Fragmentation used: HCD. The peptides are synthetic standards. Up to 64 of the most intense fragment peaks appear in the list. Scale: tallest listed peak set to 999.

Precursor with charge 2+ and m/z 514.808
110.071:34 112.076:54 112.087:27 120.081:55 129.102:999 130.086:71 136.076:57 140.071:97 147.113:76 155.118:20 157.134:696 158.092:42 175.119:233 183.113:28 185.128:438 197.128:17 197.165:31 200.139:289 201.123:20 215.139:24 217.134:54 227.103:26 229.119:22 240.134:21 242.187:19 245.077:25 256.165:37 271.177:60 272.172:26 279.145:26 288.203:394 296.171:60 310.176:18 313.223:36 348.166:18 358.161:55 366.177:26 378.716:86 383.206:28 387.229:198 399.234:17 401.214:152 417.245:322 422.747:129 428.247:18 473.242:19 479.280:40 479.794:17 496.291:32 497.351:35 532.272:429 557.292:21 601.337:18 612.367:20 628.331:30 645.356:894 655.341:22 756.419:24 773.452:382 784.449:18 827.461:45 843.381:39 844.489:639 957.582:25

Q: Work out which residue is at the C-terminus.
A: Arginine, R.

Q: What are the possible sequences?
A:
#1 ALAKIDELR (confidence 0.99)

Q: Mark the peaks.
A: 112.087 [Imm-R-NH3]; 157.134 [a2]; 158.092 [y1-NH3]; 175.119 [y1]; 185.128 [b2]; 200.139 [int(AK)]; 201.123 [int(ID-CO)]; 229.119 [int(ID)]; 242.187 [int(KI)]; 245.077 [int(DE)]; 256.165 [b3]; 271.177 [y2-NH3]; 288.203 [y2]; 313.223 [int(LAK)]; 358.161 [int(IDE)]; 378.716 [y6-NH3²⁺]; 387.229 [y6²⁺]; 399.234 [y3-H2O]; 417.245 [y3]; 422.747 [y7²⁺]; 428.247 [int(AKID)]; 532.272 [y4]; 612.367 [b6]; 628.331 [y5-NH3]; 645.356 [y5]; 756.419 [y6-NH3]; 773.452 [y6]; 827.461 [y7-NH3]; 844.489 [y7]

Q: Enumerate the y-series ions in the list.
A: y1, y2, y3, y4, y5, y6 and y7.

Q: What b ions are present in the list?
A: b2, b3 and b6.

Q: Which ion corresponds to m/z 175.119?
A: Assignment for m/z 175.119: y1, i.e. the last residue (R), charge 1+.